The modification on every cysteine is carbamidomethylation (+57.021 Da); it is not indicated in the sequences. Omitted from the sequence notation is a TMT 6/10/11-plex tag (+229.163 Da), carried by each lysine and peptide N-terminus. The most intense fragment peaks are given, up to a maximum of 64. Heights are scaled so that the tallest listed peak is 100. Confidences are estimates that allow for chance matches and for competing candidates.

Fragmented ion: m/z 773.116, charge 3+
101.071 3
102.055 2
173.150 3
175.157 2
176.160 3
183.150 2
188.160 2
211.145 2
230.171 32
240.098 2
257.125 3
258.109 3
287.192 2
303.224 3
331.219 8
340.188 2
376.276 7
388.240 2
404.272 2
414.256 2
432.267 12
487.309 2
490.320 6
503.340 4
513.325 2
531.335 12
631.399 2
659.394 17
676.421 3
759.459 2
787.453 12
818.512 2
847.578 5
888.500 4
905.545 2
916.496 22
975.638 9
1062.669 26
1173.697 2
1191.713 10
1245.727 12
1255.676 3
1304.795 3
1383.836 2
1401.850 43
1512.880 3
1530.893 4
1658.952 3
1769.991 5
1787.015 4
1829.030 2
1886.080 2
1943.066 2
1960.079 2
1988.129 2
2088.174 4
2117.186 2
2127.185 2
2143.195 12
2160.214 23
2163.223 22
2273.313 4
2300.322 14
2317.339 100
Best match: TTVQQEPLESGAKNK
Est. probability: 0.99
Molecular formula: C92[13C]12H176N23[15N]3O32 | Monoisotopic mass: 2316.3258 Da | Matched intensity: 75% | Bond coverage: 13 of 14 | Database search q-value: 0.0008 | Source protein: YLP motif-containing protein 1 (YLPM1, P49750) | Protein positions: 258-272 | Observed mass: 2316.326 Da
Explained peaks:
- y1, 376.276
- y2, 490.320
- y3, 847.578
- y5, 975.638
- y6, 1062.669
- y7, 1191.713
- y8, 1304.795
- y9, 1401.850
- y10, 1530.893
- y11, 1658.952
- y12, 1787.015
- y13, 1886.080
- b1, 331.219
- b2, 432.267
- b3, 531.335
- b4, 659.394
- b5, 787.453
- b6, 916.496
- b9, 1255.676
- y7-18, 1173.697
- y9-18, 1383.836
- y10-18, 1512.880
- y12-17, 1769.991
- b2-18, 414.256
- b3-18, 513.325
- a1, 303.224
- a2, 404.272
- a3, 503.340
- a4, 631.399
- a5, 759.459
- a6, 888.500
- p, 2317.339
- int(PL-28), 183.150
- int(PL), 211.145
- int(QE-18), 240.098
- int(QQ), 257.125
- int(QE), 258.109
- int(EPL), 340.188
- imm. Q, 101.071
- imm. E, 102.055
- tag ion, 230.171

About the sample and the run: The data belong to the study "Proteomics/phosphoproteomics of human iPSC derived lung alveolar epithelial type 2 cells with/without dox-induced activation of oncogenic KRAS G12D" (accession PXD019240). Sample origin: Homo sapiens. Experimental condition: strain: iPSC line with NKX2-1 GFP and SFTPC tdTomato reporters; material: iPSC-derived alveolar epithelial type 2 cells; genotype: doxycycline-inducible KRAS G12D in AAVS1; extract: whole proteome; tmt mix: doxycycline vs vehicle. The digestion used trypsin. Source instrument: Q Exactive HF-X. Charge deconvolution was applied to those fragments whose charge was readable.